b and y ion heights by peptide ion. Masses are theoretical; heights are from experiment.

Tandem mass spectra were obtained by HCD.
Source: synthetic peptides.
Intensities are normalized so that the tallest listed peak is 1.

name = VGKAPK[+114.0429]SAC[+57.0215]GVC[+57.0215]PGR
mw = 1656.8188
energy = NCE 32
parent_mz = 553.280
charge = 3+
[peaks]
157.097|0.08 [b2], 165.100|0.01 [y3++], 175.119|0.07 [y1], 232.140|0.03 [y2], 245.116|0.08 [y4++], 285.192|0.12 [b3],
329.193|0.46 [y3], 348.214|0.02 [b6++], 356.229|0.41 [b4], 391.730|0.03 [b7++], 403.176|0.15 [y7++], 427.248|0.06 [b8++],
438.694|0.01 [y8++], 453.282|0.02 [b5], 489.224|0.79 [y4], 507.263|0.03 [b9++], 535.774|0.05 [b10++], 585.308|0.04 [b11++],
588.292|0.20 [y5], 603.279|0.07 [y10++], 645.314|0.91 [y6], 651.806|1.00 [y11++], 687.324|0.26 [y12++], 695.420|0.07 [b6],
751.372|0.10 [y13++], 779.883|0.29 [y14++], 782.452|0.05 [b7], 805.344|0.71 [y7], 853.489|0.07 [b8], 876.381|0.23 [y8],
963.414|0.31 [y9], 1013.520|0.03 [b9], 1070.541|0.05 [b10], 1169.609|0.03 [b11], 1205.551|0.03 [y10], 1302.604|0.04 [y11]

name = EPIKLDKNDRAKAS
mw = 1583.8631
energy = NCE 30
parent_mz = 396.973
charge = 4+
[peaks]
106.050|0.52 [y1], 177.087|0.11 [y2], 266.664|0.13 [y5++], 297.167|0.11 [y8+++], 324.177|0.05 [y6++], 335.509|0.10 [y9+++],
348.700|0.04 [b6++], 373.204|0.20 [y10+++], 381.199|0.32 [y7++], 415.902|0.96 [y11+++], 445.246|0.66 [y8++], 453.597|0.39 [y12+++],
470.268|0.05 [b12+++], 485.947|0.14 [y13+++], 493.947|0.52 [b13+++], 502.760|0.73 [y9++], 532.320|0.08 [y5], 559.302|1.00 [y10++],
623.349|0.35 [y11++], 647.347|0.08 [y6], 696.393|0.06 [b6], 704.899|0.05 [b12++], 761.390|0.19 [y7]

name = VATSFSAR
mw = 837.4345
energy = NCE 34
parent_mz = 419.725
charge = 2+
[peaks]
171.113|0.33 [b2], 175.119|0.07 [y1], 240.632|0.02 [y4++], 246.156|0.03 [y2], 272.160|0.03 [b3], 284.148|0.01 [y5++],
333.188|0.17 [y3], 334.672|0.01 [y6++], 480.257|0.33 [y4], 567.289|0.41 [y5], 668.336|1.00 [y6], 739.373|0.44 [y7]

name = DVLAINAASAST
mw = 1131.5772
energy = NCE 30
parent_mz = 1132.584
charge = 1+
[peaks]
215.103|0.17 [b2], 328.187|0.51 [b3], 399.224|1.00 [b4], 512.308|0.18 [b5], 626.351|0.09 [b6], 697.388|0.31 [b7],
768.425|0.09 [b8], 855.457|0.04 [b9]

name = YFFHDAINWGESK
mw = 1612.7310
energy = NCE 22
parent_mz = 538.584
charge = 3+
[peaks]
147.113|0.02 [y1], 234.145|0.15 [y2], 303.648|0.17 [y5++], 311.139|0.18 [b2], 355.650|0.07 [b5++], 360.669|0.34 [y6++],
363.187|0.02 [y3], 391.169|0.23 [b6++], 417.211|0.07 [y7++], 420.209|0.66 [y4], 447.711|0.10 [b7++], 504.732|0.30 [b8++],
578.773|0.08 [y10++], 597.772|0.08 [b9++], 606.288|0.66 [y5], 652.307|0.86 [y11++], 710.293|0.03 [b5], 720.331|1.00 [y6],
725.841|0.55 [y12++], 734.320|0.03 [b12++], 781.330|0.66 [b6], 833.415|0.07 [y7], 894.414|0.39 [b7], 1008.457|0.35 [b8],
1019.479|0.03 [y9]

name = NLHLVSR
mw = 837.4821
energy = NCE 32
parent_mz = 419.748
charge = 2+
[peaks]
175.119|0.17 [y1], 228.134|0.03 [b2], 262.151|0.09 [y2], 306.185|1.00 [y5++], 361.219|0.44 [y3], 362.727|0.07 [y6++],
365.193|0.15 [b3], 474.303|0.94 [y4], 478.277|0.02 [b4], 611.362|0.78 [y5], 724.446|0.02 [y6]